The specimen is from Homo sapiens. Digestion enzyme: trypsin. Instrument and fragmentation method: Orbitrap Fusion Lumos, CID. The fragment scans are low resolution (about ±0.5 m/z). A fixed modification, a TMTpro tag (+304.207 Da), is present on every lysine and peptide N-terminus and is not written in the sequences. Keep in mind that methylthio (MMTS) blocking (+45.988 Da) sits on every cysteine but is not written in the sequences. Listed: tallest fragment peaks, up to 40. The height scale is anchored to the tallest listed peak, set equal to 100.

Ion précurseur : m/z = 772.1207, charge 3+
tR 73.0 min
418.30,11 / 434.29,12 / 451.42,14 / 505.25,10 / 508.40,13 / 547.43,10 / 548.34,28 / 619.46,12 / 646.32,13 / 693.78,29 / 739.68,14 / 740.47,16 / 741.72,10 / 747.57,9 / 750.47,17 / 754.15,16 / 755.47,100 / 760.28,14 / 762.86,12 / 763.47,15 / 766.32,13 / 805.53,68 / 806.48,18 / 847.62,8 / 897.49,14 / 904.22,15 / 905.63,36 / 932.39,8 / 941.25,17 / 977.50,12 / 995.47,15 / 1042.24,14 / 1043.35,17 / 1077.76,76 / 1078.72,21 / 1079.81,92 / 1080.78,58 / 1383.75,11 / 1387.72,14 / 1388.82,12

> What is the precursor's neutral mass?
From (m/z − 1.00728) × 3 we get 2313.340 Da.

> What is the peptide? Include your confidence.
1. EAPVNLCKPSLGK | almost certain

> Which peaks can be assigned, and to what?
y1 451.42, y2 508.40, y5 805.53, y6++ 619.46, y8++ 750.47, y11++ 905.63, y12++ 941.25, b1 434.29, b2 505.25, b7 1077.76, b8++ 755.47, b10++ 847.62, b11++ 904.22, precursor-H2O+++ 766.32, y5 isotope 806.48, b7 isotope 1078.72

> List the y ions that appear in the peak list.
y1, y2, y5, y6, y8, y11 and y12.

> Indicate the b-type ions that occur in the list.
b1, b2, b7, b8, b10 and b11.